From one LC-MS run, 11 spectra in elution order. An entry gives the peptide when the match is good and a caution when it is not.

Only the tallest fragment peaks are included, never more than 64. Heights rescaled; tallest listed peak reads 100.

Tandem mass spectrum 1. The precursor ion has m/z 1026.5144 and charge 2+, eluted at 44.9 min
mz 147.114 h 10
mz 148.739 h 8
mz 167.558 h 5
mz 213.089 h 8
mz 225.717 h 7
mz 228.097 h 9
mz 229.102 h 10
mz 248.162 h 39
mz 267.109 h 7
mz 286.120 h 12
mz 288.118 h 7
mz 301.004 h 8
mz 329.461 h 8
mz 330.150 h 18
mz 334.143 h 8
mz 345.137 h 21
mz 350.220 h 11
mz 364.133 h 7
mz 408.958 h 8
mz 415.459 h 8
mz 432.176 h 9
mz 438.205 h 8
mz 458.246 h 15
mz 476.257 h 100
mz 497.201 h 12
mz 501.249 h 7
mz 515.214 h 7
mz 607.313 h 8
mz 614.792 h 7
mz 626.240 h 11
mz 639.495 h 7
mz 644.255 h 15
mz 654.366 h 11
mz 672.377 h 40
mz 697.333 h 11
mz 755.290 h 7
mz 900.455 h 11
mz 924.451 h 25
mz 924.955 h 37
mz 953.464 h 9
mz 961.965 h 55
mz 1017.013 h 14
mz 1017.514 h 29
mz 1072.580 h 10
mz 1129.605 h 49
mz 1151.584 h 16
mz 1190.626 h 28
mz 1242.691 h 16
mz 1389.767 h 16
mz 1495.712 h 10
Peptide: ETSGTGEFIGGQSKPVPMTK via the M+1 peak (90%)
Interpreted peaks:
- y1, 147.114
- y2, 248.162
- y4, 476.257
- y6, 672.377
- y10, 1072.580
- y11, 1129.605
- y12, 1242.691
- y13, 1389.767
- y4-H2O, 458.246
- y6-H2O, 654.366
- b2-H2O, 213.089
- b6-H2O, 515.214
- b7-H2O, 644.255
- precursor-H2O(2+), 1017.013
- int. PM, 229.102
- int. TGE, 288.118
- int. PMT, 330.150
- int. GEF, 334.143
- precursor-H2O(2+) isotope, 1017.514

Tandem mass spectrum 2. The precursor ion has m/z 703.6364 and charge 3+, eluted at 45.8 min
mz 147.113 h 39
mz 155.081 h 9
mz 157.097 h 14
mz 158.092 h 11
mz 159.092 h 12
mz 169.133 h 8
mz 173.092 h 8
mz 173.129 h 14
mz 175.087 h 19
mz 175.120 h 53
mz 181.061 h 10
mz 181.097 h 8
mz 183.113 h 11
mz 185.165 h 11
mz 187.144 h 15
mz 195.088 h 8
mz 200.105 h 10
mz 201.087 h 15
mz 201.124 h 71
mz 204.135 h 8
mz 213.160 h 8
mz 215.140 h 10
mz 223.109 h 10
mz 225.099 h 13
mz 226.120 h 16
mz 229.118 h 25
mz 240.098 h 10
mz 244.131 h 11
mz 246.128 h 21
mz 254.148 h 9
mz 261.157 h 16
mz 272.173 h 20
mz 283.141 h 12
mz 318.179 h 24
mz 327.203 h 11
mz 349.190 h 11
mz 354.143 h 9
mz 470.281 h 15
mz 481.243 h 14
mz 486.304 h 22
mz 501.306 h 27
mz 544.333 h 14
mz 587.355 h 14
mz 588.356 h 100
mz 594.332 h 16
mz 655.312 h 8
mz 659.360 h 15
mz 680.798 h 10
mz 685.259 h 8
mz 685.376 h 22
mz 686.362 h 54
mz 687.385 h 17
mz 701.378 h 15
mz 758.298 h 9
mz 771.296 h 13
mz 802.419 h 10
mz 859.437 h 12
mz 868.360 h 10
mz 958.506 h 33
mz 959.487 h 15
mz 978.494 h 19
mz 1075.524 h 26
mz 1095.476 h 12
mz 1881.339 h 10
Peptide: VEQNYDHQNYSDLYGNK with a sodium ion in place of a proton (+21.982 Da) (unlocalised) (90%)
Interpreted peaks:
- y1, 147.113
- y2, 261.157
- y3, 318.179
- y4, 481.243
- y5, 594.332
- y9, 1095.476
- y11(2+), 680.798
- b2, 229.118
- b12(2+), 758.298
- y2-NH3, 244.131
- b7-H2O, 868.360
- a2, 201.124

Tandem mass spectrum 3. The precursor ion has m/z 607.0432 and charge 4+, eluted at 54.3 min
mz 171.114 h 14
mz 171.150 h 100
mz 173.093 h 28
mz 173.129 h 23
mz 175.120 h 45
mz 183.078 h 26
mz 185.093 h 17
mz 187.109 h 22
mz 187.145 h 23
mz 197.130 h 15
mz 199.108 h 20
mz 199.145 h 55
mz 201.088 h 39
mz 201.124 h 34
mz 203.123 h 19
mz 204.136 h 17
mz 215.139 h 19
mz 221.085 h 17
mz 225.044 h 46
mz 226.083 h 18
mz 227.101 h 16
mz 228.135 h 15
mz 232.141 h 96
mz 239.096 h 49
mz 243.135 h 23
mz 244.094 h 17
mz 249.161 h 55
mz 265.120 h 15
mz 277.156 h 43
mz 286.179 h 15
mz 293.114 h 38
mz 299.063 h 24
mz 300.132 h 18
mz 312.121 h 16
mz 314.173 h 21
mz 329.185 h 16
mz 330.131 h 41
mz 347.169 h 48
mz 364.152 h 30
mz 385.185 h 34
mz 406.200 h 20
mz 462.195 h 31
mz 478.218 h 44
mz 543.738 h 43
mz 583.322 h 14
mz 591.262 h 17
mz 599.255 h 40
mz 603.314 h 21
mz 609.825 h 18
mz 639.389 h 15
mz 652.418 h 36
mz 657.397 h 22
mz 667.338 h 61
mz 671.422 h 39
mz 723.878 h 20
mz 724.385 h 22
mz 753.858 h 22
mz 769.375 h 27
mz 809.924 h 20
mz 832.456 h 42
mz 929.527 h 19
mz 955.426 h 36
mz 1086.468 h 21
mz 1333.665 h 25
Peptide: KISIQSPENQDVMGEGLHDN[Deamidated]GR (90%)
Interpreted peaks:
- y1, 175.120
- y2, 232.141
- y3, 347.169
- y4, 462.195
- y5, 599.255
- y5(2+), 300.132
- y7(2+), 385.185
- y9, 955.426
- y9(2+), 478.218
- y10, 1086.468
- y10(2+), 543.738
- b6, 657.397
- b6-H2O, 639.389
- int. GEG-H2O, 226.083
- int. GEG, 244.094
- int. SIQ, 329.185

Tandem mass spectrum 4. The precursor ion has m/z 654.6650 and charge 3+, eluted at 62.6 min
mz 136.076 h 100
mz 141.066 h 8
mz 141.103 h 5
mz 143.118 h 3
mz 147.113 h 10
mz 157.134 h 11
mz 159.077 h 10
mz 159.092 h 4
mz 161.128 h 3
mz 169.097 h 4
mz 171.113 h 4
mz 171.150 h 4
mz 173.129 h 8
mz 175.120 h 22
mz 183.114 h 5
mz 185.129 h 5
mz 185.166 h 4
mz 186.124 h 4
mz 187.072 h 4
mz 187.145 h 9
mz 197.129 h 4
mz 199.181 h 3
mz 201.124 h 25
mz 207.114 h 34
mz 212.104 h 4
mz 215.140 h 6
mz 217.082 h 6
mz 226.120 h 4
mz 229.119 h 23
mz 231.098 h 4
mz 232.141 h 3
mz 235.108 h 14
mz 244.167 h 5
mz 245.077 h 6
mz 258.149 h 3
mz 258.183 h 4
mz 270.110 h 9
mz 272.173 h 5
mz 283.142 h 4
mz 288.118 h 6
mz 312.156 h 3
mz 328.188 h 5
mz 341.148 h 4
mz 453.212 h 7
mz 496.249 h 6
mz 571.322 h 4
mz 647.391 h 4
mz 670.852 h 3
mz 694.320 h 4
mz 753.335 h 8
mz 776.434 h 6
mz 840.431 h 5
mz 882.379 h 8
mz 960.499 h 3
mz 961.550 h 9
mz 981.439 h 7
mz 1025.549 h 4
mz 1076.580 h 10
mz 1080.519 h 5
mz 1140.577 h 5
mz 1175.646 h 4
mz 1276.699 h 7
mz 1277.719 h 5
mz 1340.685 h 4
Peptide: YAGTEVTVDGKEYLIM[Oxidation]R via the M+1 peak (75%) / other (25%)
Interpreted peaks:
- y1, 175.120
- y6, 840.431
- y8, 1025.549
- y9, 1140.577
- y11, 1340.685
- y11(2+), 670.852
- b2, 235.108
- y5-CH4SO, 647.391
- y6-CH4SO, 776.434
- y8-CH4SO, 961.550
- y9-CH4SO, 1076.580
- y10-CH4SO, 1175.646
- y11-CH4SO, 1276.699
- a2, 207.114
- int. GTE-H2O, 270.110
- int. GTE, 288.118
- imm Y, 136.076

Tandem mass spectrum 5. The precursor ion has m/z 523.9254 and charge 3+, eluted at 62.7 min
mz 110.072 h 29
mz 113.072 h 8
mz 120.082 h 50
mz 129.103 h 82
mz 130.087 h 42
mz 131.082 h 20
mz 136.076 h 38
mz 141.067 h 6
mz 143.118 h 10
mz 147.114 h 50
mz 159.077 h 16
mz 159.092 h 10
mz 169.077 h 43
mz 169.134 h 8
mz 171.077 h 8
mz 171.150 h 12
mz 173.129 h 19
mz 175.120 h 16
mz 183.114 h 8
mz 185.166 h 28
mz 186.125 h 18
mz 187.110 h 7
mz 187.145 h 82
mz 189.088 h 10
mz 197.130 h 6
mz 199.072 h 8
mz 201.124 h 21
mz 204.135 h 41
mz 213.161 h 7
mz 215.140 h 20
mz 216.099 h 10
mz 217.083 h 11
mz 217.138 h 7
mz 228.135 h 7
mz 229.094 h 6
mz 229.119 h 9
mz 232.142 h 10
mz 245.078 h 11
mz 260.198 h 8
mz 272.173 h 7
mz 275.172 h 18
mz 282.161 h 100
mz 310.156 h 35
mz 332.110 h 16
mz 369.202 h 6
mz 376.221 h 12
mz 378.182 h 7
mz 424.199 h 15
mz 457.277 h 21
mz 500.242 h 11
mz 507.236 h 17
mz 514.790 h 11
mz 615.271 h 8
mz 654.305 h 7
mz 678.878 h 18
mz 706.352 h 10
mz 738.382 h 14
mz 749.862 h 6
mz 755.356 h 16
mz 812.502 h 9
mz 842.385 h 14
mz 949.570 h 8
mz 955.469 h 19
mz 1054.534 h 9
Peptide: unassigned

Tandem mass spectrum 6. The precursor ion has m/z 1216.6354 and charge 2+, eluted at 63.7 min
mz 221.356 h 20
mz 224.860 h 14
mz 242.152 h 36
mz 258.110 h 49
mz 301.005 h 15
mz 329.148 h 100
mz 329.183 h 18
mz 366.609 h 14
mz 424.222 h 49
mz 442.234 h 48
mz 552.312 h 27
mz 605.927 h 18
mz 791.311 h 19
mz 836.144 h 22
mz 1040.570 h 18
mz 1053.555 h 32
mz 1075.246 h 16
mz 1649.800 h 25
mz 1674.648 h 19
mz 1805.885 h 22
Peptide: DAAAILAGVKESHDSISVDKNYK via the M+1 peak (90%)
Interpreted peaks:
- y3, 424.222
- y4, 552.312
- y9, 1053.555
- y14, 1649.800
- y16, 1805.885
- b3, 258.110
- b4, 329.148
- b5, 442.234
- int. LAG, 242.152

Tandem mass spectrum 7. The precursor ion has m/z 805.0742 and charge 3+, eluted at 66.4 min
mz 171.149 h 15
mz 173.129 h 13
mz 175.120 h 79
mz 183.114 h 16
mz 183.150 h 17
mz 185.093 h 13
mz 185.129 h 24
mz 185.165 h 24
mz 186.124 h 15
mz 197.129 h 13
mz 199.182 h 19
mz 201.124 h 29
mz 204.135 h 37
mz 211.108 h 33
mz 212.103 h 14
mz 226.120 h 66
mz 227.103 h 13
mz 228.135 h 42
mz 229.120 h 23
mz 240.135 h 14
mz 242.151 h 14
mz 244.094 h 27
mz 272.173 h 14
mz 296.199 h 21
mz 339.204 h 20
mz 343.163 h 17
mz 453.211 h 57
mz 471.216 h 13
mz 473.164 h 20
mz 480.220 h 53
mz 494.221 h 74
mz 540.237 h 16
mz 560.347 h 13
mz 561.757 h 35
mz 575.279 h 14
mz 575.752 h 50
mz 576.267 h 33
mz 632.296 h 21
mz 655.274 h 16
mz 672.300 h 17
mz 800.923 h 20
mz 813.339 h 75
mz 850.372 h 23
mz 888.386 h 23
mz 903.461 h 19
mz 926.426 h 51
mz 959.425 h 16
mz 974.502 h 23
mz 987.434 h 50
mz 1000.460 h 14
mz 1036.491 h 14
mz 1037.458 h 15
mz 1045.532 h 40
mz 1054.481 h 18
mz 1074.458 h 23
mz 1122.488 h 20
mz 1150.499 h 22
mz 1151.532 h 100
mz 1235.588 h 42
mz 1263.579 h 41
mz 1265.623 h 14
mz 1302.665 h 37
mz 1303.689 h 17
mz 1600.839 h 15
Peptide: VQN[Deamidated]QNDIANIGSIAANNDKEVGK (75%) / VQNQN[Deamidated]DIANIGSIAANNDKEVGK (10%) / other (15%)
Interpreted peaks, taking the likeliest candidate:
- y2, 204.135
- y5, 560.347
- y8, 903.461
- y9, 974.502
- y10, 1045.532
- y13, 1302.665
- y16, 1600.839
- y16(2+), 800.923
- b2, 228.135
- b3, 343.163
- b4, 471.216
- y2-H2O, 186.124
- b2-NH3, 211.108
- b4-H2O, 453.211
- b11-NH3, 1151.532
- int. N[Deamidated]QND, 473.164

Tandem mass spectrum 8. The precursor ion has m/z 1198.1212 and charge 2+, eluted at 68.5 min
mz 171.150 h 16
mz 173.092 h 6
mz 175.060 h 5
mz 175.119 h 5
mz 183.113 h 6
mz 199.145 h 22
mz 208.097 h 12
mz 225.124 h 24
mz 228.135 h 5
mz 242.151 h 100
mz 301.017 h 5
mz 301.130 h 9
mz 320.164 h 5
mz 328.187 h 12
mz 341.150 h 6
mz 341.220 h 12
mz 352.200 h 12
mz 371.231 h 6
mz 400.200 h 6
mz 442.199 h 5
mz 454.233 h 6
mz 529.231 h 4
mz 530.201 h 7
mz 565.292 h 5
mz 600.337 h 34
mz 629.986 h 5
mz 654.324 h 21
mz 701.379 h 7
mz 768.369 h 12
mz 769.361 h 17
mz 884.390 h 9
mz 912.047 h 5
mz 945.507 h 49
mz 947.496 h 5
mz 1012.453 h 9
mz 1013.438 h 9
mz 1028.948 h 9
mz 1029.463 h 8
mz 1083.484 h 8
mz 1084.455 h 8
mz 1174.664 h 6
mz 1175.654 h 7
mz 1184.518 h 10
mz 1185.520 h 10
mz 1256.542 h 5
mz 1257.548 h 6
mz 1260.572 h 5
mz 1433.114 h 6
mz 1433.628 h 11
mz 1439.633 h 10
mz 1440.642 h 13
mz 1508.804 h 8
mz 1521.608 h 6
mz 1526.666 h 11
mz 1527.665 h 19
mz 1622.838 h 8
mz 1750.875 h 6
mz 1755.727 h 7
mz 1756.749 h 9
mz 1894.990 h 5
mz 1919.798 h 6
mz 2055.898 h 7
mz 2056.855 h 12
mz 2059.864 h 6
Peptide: VVEATGSGAN[Deamidated]GYITKPFTPDQLK via the M+1 peak (90%)
Interpreted peaks:
- y5, 600.337
- y6, 701.379
- y8, 945.507
- y10, 1174.664
- y14, 1622.838
- y16, 1750.875
- y18, 1894.990
- b2, 199.145
- b3, 328.187
- y3-NH3, 371.231
- a2, 171.150
- int. PDQL, 454.233

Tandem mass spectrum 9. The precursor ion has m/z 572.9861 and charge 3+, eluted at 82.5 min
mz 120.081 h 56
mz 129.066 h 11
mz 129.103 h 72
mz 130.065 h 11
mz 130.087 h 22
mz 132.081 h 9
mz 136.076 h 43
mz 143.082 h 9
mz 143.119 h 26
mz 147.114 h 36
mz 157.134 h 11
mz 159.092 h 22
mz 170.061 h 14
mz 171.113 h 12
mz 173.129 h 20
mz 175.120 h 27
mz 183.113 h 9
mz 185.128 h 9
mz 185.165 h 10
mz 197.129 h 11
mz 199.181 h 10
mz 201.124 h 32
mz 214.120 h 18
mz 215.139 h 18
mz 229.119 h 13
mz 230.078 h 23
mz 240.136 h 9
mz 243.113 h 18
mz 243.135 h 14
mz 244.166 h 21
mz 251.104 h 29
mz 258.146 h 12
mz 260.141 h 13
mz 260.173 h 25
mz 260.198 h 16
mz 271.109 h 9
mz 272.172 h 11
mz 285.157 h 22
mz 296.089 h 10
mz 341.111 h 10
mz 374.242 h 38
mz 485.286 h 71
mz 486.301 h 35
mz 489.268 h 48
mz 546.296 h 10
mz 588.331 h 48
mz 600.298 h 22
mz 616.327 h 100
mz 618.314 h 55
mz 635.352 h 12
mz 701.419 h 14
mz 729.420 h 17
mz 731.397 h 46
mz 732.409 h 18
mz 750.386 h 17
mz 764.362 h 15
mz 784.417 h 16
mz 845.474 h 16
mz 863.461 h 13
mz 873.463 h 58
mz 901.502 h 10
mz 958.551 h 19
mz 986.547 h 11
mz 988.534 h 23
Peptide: RLTNMLSGILEN[Deamidated]NLK (90%) / RLTNMLSGILENN[Deamidated]LK (5%)
Interpreted peaks, taking the likeliest candidate:
- y1, 147.114
- y2, 260.198
- y3, 374.242
- y4, 489.268
- y5, 618.314
- y6, 731.397
- y8, 901.502
- y9, 988.534
- b4, 485.286
- b5, 616.327
- b8, 873.463
- b9, 986.547
- y1-H2O, 129.103
- y1-NH3, 130.087
- y5-H2O, 600.298
- a5, 588.331
- a8, 845.474
- a9, 958.551
- int. LSG-H2O, 240.136
- int. LSG, 258.146

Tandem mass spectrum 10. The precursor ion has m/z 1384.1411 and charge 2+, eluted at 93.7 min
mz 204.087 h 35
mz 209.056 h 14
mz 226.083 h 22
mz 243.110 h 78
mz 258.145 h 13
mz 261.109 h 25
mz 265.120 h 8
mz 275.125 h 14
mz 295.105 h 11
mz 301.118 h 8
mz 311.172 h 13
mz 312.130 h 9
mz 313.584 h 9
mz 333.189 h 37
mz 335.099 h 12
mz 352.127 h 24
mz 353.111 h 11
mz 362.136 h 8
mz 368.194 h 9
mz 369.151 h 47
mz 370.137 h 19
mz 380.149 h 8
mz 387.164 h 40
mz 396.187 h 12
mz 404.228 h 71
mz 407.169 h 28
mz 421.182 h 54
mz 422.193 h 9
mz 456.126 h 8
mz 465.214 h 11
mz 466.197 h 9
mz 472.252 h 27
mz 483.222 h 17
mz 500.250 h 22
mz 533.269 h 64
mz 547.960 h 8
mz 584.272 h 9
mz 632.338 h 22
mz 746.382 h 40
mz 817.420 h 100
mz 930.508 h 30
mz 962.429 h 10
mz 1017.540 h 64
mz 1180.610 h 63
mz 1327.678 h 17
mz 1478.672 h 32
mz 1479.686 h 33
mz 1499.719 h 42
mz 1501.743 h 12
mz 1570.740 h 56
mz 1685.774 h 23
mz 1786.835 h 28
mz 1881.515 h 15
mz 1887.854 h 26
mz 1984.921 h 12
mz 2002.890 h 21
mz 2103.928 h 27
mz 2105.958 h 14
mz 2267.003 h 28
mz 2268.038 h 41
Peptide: NQSGIYTDTTDADGFYSIANVEAGTR via the M+1 peak (99%)
Interpreted peaks:
- y3, 333.189
- y4, 404.228
- y5, 533.269
- y6, 632.338
- y7, 746.382
- y8, 817.420
- y9, 930.508
- y10, 1017.540
- y11, 1180.610
- y12, 1327.678
- y14, 1499.719
- y15, 1570.740
- y16, 1685.774
- y17, 1786.835
- y18, 1887.854
- y19, 2002.890
- y20, 2103.928
- y21, 2267.003
- b2, 243.110
- b4, 387.164
- b5, 500.250
- y19-H2O, 1984.921
- b2-NH3, 226.083
- b3-H2O, 312.130
- b4-H2O, 369.151
- b4-NH3, 370.137
- b5-NH3, 483.222
- b9-H2O, 962.429
- a5, 472.252
- int. SGI, 258.145
- int. YT, 265.120
- int. YTD-H2O, 362.136
- int. YTD, 380.149

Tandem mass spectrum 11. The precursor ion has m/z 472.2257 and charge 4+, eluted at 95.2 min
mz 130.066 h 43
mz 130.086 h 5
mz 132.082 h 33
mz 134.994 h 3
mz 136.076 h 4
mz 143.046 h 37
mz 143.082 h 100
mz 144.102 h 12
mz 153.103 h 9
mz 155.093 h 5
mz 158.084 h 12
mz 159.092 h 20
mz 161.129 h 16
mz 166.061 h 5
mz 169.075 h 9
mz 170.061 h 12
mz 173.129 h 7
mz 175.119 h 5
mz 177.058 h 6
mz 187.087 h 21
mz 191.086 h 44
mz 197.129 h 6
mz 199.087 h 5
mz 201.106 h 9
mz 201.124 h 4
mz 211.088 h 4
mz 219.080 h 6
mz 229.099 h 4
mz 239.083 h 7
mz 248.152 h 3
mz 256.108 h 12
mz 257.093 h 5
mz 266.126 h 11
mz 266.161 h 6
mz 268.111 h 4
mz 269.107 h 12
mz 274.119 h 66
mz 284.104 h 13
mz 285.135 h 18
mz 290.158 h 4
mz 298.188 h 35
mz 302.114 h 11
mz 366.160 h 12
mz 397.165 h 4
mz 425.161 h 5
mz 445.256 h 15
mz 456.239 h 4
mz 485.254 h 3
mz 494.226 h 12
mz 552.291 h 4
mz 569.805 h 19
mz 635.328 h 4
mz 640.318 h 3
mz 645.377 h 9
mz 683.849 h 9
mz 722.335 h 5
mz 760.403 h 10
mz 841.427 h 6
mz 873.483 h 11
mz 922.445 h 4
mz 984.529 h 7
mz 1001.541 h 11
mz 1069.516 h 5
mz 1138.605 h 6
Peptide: unknown

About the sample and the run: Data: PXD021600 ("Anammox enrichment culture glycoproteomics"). The study covers Candidatus Kuenenia stuttgartensis and Candidatus Brocadia sapporoensis. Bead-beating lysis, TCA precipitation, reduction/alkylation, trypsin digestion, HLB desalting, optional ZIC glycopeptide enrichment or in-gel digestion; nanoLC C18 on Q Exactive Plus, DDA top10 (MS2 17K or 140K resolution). Experimental condition: material: enrichment culture biomass. The sample was digested using trypsin. Acquired with HCD fragmentation.